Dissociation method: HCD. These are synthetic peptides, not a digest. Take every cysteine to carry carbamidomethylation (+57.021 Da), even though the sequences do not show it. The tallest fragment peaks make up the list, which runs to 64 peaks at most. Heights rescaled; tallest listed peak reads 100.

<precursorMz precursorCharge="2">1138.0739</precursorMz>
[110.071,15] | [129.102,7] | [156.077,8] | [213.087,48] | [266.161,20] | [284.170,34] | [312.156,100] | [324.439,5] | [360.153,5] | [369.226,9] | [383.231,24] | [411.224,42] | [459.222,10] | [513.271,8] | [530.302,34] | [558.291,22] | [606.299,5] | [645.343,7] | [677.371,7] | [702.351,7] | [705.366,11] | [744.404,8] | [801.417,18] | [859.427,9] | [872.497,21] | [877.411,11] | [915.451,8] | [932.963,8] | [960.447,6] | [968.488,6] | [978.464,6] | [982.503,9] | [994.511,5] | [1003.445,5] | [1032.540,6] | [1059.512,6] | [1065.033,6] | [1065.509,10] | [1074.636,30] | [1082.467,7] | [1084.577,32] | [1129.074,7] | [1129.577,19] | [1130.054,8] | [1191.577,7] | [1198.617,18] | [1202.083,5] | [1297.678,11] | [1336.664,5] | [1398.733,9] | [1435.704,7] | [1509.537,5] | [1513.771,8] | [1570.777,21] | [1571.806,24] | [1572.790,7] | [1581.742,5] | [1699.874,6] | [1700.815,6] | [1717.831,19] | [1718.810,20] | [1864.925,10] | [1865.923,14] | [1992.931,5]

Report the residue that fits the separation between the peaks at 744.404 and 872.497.
Observed difference: 128.093. Matching residue: lysine (K). Residue mass: 128.095.

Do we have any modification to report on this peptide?
No modifications to list.

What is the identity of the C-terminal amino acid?
It is lysine (K).

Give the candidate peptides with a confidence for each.
PDVVFFGDTVNPDKVDFVHK
Confidence: very high
Also possible: none in contention

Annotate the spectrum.
284.170: y2, 530.302: y4, 645.343: y5, 744.404: y6, 872.497: y7, 1084.577: y9, 1198.617: y10, 1297.678: y11, 1398.733: y12, 1513.771: y13, 1570.777: y14, 1717.831: y15, 859.427: y15^2, 1864.925: y16, 932.963: y16^2, 982.503: y17^2, 213.087: b2, 312.156: b3, 411.224: b4, 558.291: b5, 705.366: b6, 877.411: b8, 978.464: b9, 1191.577: b11, 1065.033: b19^2, 129.102: y1-H2O, 266.161: y2-H2O, 1699.874: y15-H2O, 1700.815: y15-NH3, 960.447: b9-H2O, 1059.512: b10-H2O, 383.231: a4, 677.371: a6, 1129.074: prec-H2O^2, 1129.577: prec-NH3^2, 110.071: imm H, 1865.923: y16 isotope

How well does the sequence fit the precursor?
m/z calculated: 1138.0733. Resulting error: +0.5 ppm.

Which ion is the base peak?
m/z 312.156 is due to b3, that is, the first 3 residues (PDV), charge 1+.